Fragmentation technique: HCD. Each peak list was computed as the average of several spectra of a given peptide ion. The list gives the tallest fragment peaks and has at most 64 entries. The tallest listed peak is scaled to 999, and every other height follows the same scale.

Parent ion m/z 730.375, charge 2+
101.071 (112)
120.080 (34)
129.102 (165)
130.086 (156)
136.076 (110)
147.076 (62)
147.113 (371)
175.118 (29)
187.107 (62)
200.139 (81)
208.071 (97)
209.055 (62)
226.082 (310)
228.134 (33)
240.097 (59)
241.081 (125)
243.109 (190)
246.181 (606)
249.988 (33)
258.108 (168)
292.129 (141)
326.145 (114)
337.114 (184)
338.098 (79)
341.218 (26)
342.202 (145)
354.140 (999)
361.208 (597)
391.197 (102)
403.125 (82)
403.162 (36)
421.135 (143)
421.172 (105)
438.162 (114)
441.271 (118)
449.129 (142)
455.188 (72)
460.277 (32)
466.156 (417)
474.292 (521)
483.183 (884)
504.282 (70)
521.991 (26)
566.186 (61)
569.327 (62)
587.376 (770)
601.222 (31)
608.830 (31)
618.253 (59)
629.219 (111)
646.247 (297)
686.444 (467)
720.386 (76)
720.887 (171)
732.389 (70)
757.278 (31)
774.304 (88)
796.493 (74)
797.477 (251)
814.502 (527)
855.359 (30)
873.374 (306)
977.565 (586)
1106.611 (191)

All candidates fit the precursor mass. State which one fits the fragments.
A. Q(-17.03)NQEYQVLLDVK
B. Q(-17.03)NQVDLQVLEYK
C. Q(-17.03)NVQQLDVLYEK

Q(-17.03)NQEYQVLLDVK, listed as A.

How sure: very high, 99%
Annotation: 101.07 (immonium Q) | 129.10 (y1-H2O) | 130.09 (y1-NH3) | 136.08 (immonium Y) | 147.11 (y1) | 200.14 (QV-CO internal) | 208.07 (b2-H2O) | 209.06 (b2-NH3) | 226.08 (b2) | 228.13 (QV internal) | 240.10 (QE-H2O internal) | 243.11 (NQ internal) | 246.18 (y2) | 258.11 (QE internal) | 292.13 (YQ internal) | 326.15 (a3) | 337.11 (b3-NH3) | 341.22 (QVL internal) | 342.20 (LLD internal) | 354.14 (b3) | 361.21 (y3) | 391.20 (YQV internal) | 403.16 (QEY-H2O internal) | 421.17 (QEY internal) | 441.27 (VLLD internal) | 455.19 (a4) | 466.16 (b4-NH3) | 474.29 (y4) | 483.18 (b4) | 504.28 (YQVL internal) | 587.38 (y5) | 608.83 (y10-H2O++) | 618.25 (a5) | 629.22 (b5-NH3) | 646.25 (b5) | 686.44 (y6) | 757.28 (b6-NH3) | 774.30 (b6) | 796.49 (y7-H2O) | 797.48 (y7-NH3) | 814.50 (y7) | 855.36 (b7-H2O) | 873.37 (b7) | 977.57 (y8) | 1106.61 (y9)